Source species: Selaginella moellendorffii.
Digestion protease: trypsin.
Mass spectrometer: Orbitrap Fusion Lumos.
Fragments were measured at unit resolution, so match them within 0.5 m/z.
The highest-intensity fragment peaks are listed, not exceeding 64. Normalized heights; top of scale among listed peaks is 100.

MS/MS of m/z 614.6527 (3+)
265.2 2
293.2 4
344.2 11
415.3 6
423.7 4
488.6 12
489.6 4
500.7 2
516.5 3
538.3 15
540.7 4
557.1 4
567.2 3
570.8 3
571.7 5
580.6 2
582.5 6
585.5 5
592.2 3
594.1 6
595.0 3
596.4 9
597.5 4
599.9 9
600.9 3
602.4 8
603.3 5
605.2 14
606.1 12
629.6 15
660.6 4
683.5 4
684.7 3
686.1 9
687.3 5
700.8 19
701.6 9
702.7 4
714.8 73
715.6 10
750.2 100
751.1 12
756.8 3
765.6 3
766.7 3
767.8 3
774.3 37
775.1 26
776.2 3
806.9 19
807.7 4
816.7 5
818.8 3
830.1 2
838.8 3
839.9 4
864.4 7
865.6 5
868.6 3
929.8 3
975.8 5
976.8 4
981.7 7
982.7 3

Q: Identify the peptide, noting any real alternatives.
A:
1. DDIAGIDGVHVLQFASGK | 98%

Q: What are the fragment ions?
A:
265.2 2 none
293.2 4 none
344.2 11 b3
415.3 6 b4
423.7 4 none
488.6 12 b10-H2O^2+
489.6 4 none
500.7 2 none
516.5 3 none
538.3 15 none
540.7 4 none
557.1 4 none
567.2 3 none
570.8 3 none
571.7 5 none
580.6 2 none
582.5 6 none
585.5 5 b6
592.2 3 none
594.1 6 none
595.0 3 none
596.4 9 none
597.5 4 none
599.9 9 none
600.9 3 none
602.4 8 none
603.3 5 none
605.2 14 none
606.1 12 none
629.6 15 y12^2+
660.6 4 none
683.5 4 none
684.7 3 none
686.1 9 y13^2+
687.3 5 none
700.8 19 none
701.6 9 none
702.7 4 none
714.8 73 y14^2+
715.6 10 none
750.2 100 y15^2+ or y7
751.1 12 none
756.8 3 none
765.6 3 none
766.7 3 none
767.8 3 none
774.3 37 none
775.1 26 none
776.2 3 none
806.9 19 y16^2+
807.7 4 none
816.7 5 none
818.8 3 none
830.1 2 none
838.8 3 none
839.9 4 none
864.4 7 none
865.6 5 none
868.6 3 none
929.8 3 none
975.8 5 none
976.8 4 none
981.7 7 none
982.7 3 none

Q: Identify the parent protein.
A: Vacuolar membrane protease (SELMODRAFT_77473, D8QT36), residues 761 to 778; it is shared, with other genes numbering 1.